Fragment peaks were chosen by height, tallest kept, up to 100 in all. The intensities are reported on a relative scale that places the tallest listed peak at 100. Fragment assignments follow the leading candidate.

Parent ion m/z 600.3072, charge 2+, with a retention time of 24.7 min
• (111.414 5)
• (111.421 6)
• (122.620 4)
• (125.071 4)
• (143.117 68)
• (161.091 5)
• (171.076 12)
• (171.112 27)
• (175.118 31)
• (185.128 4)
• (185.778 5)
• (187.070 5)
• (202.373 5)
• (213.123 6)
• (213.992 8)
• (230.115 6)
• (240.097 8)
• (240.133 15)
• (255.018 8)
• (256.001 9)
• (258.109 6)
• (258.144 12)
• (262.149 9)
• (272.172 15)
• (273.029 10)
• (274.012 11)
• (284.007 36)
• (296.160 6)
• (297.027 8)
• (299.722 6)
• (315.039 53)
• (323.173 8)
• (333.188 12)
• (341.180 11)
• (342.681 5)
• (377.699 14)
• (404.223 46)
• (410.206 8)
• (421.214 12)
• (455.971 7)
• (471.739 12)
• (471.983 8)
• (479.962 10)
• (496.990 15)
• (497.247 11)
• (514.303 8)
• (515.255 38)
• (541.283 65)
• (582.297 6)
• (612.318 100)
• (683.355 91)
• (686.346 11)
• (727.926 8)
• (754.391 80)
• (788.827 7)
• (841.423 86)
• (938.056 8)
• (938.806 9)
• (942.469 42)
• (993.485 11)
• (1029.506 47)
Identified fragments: y1 +R (175.12); y2 +S (262.15); y3 +A (333.19); y4 +A (404.22); y5 +H (541.28); y6 +A (612.32); y7 +A (683.36); y8 +A (754.39); y8(2+) (377.70); y9 +S (841.42); y9(2+) (421.21); y10 +T (942.47); y10(2+) (471.74); y11 +S (1029.51); y11(2+) (515.26); b2 +GL (171.11); b3 +S (258.14); b3-H2O (240.13); b4-H2O (341.18); a2 (143.12)
Candidates, best first:
- GLSTSAAAHAASR [very high]
Elemental formula: C48H82N18O18; Monoisotopic mass: 1198.6054 Da; Mass error: -4.7 ppm; Matched intensity: 68%; Source protein: Isocitrate dehydrogenase [NAD] subunit beta, mitochondrial (IDH3B, O43837); Position in protein: 25-37; Protein's organism: Homo sapiens; Measured neutral mass: 1198.600 Da; Residues the ladder does not order: G1-L2

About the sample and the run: Biological source: Homo sapiens. The peptides result from digestion with trypsin. Frag. method: HCD.